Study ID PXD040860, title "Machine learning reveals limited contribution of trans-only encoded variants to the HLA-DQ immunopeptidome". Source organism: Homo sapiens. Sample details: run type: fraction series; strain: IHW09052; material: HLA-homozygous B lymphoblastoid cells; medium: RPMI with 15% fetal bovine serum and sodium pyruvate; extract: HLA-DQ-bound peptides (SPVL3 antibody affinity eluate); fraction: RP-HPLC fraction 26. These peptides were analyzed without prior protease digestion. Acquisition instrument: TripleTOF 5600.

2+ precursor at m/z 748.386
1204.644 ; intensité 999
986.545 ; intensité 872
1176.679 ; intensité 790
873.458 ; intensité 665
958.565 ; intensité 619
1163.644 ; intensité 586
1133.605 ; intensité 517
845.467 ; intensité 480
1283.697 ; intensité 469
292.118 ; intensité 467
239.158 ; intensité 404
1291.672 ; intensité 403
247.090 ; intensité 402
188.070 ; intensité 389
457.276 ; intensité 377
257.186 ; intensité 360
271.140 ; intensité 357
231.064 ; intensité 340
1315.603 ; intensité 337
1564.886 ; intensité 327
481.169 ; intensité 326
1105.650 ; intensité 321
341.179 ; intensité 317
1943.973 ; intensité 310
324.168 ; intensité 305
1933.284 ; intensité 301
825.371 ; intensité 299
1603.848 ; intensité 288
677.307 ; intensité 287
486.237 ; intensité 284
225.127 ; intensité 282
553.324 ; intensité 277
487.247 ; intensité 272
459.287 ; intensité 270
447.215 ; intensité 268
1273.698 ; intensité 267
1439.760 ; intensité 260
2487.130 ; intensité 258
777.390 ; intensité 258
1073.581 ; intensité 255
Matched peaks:
- 873.46: b8
- 986.55: b9
- 1133.61: b10
- 1204.64: b11
- 1291.67: b12
- 845.47: a8
Peptide call: GFQPSRSIIFASW
Est. probability: 99%
Modified residues: none
Formula: C71H102N18O18
Monoisotopic mass: 1494.7619 Da
Backbone bonds with an ion: 5 of 12
Source protein: Transferrin receptor protein 1 (TFRC, P02786)
Residues: 441-453
Observed mass: 1494.757 Da
Residues the ladder does not order: G1-I8